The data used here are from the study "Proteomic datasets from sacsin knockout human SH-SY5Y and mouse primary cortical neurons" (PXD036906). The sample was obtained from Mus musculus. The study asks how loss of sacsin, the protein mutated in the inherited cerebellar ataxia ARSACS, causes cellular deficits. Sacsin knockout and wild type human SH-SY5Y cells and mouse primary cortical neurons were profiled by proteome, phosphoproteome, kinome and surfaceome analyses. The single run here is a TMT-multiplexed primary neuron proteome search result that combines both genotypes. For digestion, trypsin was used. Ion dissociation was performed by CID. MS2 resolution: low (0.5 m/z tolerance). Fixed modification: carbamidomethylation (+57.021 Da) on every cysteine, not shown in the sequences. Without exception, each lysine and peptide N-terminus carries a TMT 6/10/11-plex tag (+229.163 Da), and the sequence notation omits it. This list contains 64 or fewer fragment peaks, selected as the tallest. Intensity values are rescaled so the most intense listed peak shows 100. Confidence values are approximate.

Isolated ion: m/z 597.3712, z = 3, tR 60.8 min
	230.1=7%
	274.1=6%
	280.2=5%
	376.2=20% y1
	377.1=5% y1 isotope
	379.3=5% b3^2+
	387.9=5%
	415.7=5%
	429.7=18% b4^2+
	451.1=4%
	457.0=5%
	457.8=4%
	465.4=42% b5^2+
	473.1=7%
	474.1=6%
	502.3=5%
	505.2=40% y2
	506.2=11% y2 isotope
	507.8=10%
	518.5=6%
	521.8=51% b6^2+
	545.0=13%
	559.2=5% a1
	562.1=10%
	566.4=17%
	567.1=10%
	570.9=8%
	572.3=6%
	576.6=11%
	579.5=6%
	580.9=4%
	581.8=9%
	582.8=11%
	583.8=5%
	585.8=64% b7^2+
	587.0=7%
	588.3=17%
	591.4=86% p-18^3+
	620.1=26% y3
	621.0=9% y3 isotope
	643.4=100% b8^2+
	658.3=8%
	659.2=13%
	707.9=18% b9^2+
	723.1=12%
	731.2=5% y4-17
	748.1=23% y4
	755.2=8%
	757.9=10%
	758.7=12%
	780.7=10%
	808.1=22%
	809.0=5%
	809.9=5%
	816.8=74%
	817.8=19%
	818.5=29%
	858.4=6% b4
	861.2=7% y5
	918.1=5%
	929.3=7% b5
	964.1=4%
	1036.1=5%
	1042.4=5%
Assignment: KLGTALQDEK (secure)
Elemental formula: C71[13C]12H143N16[15N]3O23
Calculated mass: 1789.0918 Da
Precursor mass error: -0.0 ppm
Matched intensity: 55%
Cleavages seen: 7 of 9
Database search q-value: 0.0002
Residues whose order the peaks leave open: K1-G3